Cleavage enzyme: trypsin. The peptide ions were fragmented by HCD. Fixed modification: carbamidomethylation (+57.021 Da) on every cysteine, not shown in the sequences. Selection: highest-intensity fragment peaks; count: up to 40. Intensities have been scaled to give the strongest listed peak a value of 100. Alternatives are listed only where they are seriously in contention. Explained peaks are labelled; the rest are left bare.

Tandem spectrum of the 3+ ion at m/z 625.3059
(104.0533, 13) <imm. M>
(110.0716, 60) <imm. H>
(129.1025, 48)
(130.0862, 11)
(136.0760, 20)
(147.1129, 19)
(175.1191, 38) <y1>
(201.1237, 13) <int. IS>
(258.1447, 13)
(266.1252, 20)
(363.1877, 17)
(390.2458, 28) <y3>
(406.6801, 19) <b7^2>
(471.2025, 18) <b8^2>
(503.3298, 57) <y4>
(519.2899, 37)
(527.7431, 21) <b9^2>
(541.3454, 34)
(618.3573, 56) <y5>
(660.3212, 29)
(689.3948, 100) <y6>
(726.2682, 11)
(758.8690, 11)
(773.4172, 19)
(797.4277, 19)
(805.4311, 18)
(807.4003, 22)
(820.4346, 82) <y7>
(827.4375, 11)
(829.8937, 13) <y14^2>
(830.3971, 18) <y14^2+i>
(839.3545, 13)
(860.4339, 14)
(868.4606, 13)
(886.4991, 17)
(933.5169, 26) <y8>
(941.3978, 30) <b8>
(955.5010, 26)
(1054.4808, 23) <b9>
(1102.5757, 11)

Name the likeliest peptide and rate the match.
SKHSEQDELMADISKR (prob. 98%)

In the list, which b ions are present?
b7, b8 and b9.